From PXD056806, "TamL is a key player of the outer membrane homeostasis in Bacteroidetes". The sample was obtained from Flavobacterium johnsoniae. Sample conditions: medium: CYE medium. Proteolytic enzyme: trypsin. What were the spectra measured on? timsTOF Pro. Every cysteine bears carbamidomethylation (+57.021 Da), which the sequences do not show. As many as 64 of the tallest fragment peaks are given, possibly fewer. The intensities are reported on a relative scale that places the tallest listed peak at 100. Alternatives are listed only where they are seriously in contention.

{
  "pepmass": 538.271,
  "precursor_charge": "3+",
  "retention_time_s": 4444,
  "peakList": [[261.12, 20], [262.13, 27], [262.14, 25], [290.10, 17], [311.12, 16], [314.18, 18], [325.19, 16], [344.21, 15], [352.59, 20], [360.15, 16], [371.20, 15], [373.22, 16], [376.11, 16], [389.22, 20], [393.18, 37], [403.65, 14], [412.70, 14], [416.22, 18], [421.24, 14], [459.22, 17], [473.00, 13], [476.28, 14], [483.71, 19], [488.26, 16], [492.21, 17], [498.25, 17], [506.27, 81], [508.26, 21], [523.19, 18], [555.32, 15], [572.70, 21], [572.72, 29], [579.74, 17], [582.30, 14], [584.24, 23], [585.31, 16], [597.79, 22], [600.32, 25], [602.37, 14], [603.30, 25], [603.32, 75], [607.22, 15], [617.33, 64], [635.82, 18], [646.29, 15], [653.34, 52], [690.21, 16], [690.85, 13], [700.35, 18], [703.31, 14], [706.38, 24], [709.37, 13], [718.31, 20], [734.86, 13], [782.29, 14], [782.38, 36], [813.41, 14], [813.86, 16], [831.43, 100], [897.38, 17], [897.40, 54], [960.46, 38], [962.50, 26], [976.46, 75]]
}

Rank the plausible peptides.
DVKPYLDEFLMDK [0.99]

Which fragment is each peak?
262.14 -> y_2 | 393.18 -> y_3 | 506.27 -> y_4 | 653.34 -> y_5 | 782.38 -> y_6 | 897.40 -> y_7 | 603.32 -> b_5 | 831.43 -> b_7 | 416.22 -> b_7²⁺ | 960.46 -> b_8 | 488.26 -> y_4-H2O | 690.85 -> y_11-H2O²⁺ | 325.19 -> b_3-H2O | 585.31 -> b_5-H2O | 813.41 -> b_7-H2O | 389.22 -> internal KPY

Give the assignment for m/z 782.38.
m/z 782.38, ion y_6, the last 6 residues (EFLMDK), charge 1+.

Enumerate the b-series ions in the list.
b5, b7 and b8.

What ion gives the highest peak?
Assignment for m/z 831.43: b_7, i.e. the first 7 residues (DVKPYLD), charge 1+.